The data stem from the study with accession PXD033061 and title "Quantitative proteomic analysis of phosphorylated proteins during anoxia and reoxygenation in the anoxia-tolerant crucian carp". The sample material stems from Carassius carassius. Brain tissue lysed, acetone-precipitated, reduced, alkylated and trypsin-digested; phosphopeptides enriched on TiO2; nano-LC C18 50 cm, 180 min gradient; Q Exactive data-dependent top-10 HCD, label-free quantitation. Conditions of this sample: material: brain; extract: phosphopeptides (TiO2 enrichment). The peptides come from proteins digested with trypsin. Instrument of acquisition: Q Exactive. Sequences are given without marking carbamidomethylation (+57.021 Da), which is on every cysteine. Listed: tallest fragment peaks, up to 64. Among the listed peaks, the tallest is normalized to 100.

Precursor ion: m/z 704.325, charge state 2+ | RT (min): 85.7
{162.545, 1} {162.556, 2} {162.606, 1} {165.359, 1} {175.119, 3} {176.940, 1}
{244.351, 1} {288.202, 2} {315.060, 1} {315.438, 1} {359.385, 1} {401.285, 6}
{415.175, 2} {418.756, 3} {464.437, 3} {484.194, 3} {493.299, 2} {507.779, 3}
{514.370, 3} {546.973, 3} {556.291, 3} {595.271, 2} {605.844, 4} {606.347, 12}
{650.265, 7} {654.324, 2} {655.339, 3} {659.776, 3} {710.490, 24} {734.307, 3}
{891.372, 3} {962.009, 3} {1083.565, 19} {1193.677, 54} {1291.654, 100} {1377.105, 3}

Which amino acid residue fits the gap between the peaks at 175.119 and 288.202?
gap=113.083; residue=leucine or isoleucine (L/I); residue mass=113.084

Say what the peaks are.
175.119 -> y1, 288.202 -> y2, 401.285 -> y3, 514.370 -> y4, 710.490 -> y6, 507.779 -> y8++, 1083.565 -> y9-H3PO4, 655.339 -> parent-H3PO4++

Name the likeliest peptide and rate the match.
#1 EPS(ph)HS(ph)PVLILR, firm

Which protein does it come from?
Serine/arginine repetitive matrix protein 2-like (LOC113108467, A0A6P6Q5E5, Carassius auratus), residues 883 to 893; the same sequence is also encoded elsewhere (other genes: 1).

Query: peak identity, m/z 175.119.
The m/z 175.119 peak is y1, meaning the last residue (R), charge 1+.

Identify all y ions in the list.
y1, y2, y3, y4, y6 and y8.

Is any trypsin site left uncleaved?
Missed cleavages: none.